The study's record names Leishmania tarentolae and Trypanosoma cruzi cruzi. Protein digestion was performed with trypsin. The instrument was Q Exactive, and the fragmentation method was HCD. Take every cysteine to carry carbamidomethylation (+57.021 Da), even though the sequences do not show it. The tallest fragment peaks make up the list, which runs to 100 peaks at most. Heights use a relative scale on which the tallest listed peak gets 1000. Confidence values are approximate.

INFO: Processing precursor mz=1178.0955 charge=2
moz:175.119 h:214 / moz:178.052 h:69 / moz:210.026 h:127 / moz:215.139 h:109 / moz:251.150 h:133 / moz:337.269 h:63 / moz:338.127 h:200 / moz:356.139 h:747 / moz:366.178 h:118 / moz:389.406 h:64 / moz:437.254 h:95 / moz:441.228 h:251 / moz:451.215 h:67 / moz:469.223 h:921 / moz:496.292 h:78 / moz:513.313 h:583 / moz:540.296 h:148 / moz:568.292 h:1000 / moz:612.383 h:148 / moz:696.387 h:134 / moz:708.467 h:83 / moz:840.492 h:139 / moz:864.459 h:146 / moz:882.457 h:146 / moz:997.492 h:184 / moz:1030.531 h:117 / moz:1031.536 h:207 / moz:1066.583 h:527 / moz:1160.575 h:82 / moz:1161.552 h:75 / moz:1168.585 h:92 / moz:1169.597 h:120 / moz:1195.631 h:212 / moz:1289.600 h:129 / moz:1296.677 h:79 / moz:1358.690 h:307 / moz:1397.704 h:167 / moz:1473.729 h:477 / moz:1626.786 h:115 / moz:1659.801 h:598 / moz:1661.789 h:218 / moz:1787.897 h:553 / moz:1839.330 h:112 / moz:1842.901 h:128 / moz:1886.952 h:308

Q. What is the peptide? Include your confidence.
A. MSHLVKWDYEPEEVVPQLR, 99%

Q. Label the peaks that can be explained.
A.
- y1, 175.119
- HL internal, 251.150
- b3-H2O, 338.127
- b3, 356.139
- a4, 441.228
- b4-H2O, 451.215
- b4, 469.223
- y4-NH3, 496.292
- y4, 513.313
- a5, 540.296
- b5, 568.292
- y5, 612.383
- b6, 696.387
- y7, 840.492
- b7-H2O, 864.459
- b8, 997.492
- y9, 1066.583
- y10, 1195.631
- b10, 1289.600
- y11, 1358.690
- y12, 1473.729
- y13, 1659.801
- y14, 1787.897
- y15, 1886.952